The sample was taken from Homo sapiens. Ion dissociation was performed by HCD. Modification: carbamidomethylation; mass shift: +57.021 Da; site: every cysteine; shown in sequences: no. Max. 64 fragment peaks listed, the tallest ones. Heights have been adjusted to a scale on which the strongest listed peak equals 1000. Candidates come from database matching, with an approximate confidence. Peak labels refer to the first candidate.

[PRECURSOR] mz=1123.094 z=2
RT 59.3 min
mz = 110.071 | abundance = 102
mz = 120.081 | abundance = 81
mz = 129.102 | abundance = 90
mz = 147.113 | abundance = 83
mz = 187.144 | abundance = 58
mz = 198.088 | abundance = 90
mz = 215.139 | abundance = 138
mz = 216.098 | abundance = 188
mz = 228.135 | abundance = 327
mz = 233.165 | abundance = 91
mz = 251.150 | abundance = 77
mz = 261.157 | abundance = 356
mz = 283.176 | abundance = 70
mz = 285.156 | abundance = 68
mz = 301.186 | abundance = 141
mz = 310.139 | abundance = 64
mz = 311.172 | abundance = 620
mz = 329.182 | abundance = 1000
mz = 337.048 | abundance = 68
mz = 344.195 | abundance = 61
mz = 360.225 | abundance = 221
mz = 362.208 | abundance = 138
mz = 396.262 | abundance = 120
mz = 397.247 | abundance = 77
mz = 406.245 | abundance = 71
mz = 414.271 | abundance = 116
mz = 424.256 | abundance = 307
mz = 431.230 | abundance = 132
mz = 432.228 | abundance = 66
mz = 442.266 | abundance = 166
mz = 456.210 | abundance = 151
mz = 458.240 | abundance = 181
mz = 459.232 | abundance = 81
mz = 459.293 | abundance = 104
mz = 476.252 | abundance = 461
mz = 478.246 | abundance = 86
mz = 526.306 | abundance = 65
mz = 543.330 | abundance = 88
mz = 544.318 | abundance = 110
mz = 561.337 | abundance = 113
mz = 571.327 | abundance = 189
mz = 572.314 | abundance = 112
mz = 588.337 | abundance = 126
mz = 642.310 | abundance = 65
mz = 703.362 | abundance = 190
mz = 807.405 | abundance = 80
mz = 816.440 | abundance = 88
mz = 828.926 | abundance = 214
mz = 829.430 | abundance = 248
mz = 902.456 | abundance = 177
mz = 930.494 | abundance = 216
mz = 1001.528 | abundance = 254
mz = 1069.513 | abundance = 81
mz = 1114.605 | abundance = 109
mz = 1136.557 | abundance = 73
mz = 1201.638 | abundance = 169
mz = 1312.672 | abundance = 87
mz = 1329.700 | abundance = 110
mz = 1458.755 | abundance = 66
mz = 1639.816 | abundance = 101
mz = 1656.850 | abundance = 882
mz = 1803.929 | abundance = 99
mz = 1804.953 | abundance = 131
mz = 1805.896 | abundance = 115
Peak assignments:
| m/z | ion |
|---|---|
| 147.113 | y1 +K |
| 261.157 | y2 +N |
| 360.225 | y3 +V |
| 459.293 | y4 +V |
| 588.337 | y5 +E |
| 703.362 | y6 +D |
| 816.440 | y7 +I |
| 930.494 | y8 +N |
| 1001.528 | y9 +A |
| 1114.605 | y10 +L |
| 1201.638 | y11 +S |
| 1329.700 | y12 +Q |
| 1458.755 | y13 +E |
| 1656.850 | y15 +PT |
| 828.926 | y15 2+ |
| 1803.929 | y16 +F |
| 902.456 | y16 2+ |
| 228.135 | b2 +IN |
| 329.182 | b3 +T |
| 442.266 | b4 +L |
| 129.102 | y1-H2O |
| 1312.672 | y12-NH3 |
| 311.172 | b3-H2O |
| 424.256 | b4-H2O |
| 571.327 | b5-H2O |
| 572.314 | b5-NH3 |
| 301.186 | a3 |
| 414.271 | a4 |
| 187.144 | internal TL-CO |
| 198.088 | internal NT-H2O |
| 215.139 | internal TL |
| 216.098 | internal NT |
| 344.195 | internal TLF-H2O |
| 362.208 | internal TLF |
| 456.210 | internal PTEQ |
| 476.252 | internal NTLF |
| 120.081 | imm. F |
| 829.430 | y15 2+ isotope |
Putative peptide: INTLFPTEQSLANIDEVVNK (99%)
Modified residues: none | Explained intensity: 78% | Protein match: Vacuolar protein sorting-associated protein 53 homolog (VPS53, Q5VIR6) | Location: 48-67 | Species: Homo sapiens | Observed mass: 2244.173 Da | Residues whose order the peaks leave open: I1-N2, P6-T7